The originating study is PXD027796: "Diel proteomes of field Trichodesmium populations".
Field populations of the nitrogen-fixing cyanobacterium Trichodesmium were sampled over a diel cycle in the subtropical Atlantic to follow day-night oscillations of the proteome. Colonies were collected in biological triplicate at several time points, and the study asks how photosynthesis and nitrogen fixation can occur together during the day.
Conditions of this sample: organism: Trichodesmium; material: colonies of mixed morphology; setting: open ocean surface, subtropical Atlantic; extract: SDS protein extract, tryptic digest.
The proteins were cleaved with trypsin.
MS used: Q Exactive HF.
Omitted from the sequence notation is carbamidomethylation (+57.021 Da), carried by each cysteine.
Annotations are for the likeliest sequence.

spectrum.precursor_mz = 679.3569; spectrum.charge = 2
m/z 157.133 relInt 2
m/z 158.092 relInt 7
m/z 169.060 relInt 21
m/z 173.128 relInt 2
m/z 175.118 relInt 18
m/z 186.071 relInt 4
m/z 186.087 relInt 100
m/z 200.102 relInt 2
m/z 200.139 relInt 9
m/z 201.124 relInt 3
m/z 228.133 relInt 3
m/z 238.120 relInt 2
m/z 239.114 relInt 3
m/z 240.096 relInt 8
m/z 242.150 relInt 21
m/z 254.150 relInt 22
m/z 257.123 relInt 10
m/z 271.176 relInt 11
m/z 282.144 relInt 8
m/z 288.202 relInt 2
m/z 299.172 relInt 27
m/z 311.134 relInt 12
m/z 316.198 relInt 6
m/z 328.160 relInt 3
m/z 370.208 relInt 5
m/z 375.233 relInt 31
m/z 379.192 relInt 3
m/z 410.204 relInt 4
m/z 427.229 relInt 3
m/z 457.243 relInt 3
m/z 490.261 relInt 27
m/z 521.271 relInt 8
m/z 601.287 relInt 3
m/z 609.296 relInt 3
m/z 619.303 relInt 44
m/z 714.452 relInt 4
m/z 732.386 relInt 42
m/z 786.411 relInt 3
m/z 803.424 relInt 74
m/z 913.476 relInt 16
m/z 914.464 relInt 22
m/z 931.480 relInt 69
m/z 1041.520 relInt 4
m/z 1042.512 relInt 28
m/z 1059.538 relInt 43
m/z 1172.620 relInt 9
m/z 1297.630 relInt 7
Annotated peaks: 175.118 -> y1 +R | 288.202 -> y2 +L | 375.233 -> y3 +S | 490.261 -> y4 +D | 619.303 -> y5 +E | 732.386 -> y6 +I | 803.424 -> y7 +A | 931.480 -> y8 +Q | 1059.538 -> y9 +Q | 1172.620 -> y10 +I | 186.087 -> b2 +AN | 299.172 -> b3 +I | 427.229 -> b4 +Q | 601.287 -> y5-18 | 913.476 -> y8-18 | 914.464 -> y8-17 | 457.243 -> y8-18^2+ | 1041.520 -> y9-18 | 1042.512 -> y9-17 | 521.271 -> y9-18^2+ | 169.060 -> b2-17 | 282.144 -> b3-17 | 410.204 -> b4-17 | 609.296 -> b6-17 | 158.092 -> a2 | 271.176 -> a3 | 173.128 -> internal SL-28 | 200.102 -> internal QA | 200.139 -> internal NI-28 | 201.124 -> internal SL | 228.133 -> internal NI | 242.150 -> internal IQ | 257.123 -> internal QQ | 328.160 -> internal QQA | 370.208 -> internal IQQ
First choice: ANIQQAIEDSLR - firm
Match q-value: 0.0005; Stretches of unproven order: A1-N2